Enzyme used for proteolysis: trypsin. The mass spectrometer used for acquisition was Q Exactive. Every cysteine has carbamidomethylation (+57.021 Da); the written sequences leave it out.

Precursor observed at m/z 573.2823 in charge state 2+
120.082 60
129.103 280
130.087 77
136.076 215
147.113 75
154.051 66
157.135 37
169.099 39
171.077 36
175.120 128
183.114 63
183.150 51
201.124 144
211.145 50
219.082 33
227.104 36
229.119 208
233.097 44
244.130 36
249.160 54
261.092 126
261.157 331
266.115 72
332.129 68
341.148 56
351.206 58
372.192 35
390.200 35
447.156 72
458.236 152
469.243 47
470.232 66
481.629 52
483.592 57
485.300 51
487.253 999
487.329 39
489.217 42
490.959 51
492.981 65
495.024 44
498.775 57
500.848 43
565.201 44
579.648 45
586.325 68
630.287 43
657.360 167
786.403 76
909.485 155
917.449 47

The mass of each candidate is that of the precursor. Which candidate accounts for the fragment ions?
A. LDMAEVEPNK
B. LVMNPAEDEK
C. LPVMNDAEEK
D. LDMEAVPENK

The answer is D. A count of matched b and y ions gives 7 for A, 2 for B, 2 for C and 9 for D.

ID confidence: near certain
Assignments:
129.103: y(1)-H2O
130.087: y(1)-NH3
147.113: y(1)
201.124: a(2)
227.104: int(PE)
229.119: b(2)
233.097: int(ME-CO)
244.130: y(2)-NH3
261.092: int(ME)
261.157: y(2)
332.129: int(MEA)
341.148: int(PEN)
372.192: y(3)-H2O
390.200: y(3)
447.156: int(DMEA)
469.243: y(4)-H2O
470.232: y(4)-NH3
487.253: y(4)
586.325: y(5)
657.360: y(6)
786.403: y(7)
917.449: y(8)